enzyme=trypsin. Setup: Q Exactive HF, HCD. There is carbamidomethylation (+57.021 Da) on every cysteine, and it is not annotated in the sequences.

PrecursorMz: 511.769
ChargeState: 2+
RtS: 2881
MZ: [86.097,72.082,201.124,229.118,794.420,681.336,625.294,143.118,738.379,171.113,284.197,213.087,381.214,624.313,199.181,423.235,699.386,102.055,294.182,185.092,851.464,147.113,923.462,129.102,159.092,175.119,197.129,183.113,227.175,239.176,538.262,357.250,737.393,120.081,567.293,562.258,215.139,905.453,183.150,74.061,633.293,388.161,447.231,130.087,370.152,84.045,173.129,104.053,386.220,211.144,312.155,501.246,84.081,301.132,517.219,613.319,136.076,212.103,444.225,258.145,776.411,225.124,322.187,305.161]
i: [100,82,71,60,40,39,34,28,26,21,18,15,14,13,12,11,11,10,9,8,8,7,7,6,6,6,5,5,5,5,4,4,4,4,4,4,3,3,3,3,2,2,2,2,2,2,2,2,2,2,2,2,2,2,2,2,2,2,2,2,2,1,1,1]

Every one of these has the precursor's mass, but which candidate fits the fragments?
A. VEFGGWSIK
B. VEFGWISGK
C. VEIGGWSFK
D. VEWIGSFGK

(C)
Matched b and y ion counts: 4 for A, 4 for B, 9 for C and 4 for D.

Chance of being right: 99%
Marked peaks:
72.082 → imm V
84.045 → imm E-H2O
84.081 → imm K-NH3
86.097 → imm L/I
102.055 → imm E
120.081 → imm F
129.102 → y1-H2O
130.087 → y1-NH3
143.118 → IG-CO internal
147.113 → y1
159.092 → imm W
171.113 → IG internal
201.124 → a2
229.118 → b2
294.182 → y2
301.132 → GGW internal
381.214 → y3
388.161 → GGWS internal
567.293 → y4
624.313 → y5
681.336 → y6
776.411 → y7-H2O
794.420 → y7
905.453 → y8-H2O
923.462 → y8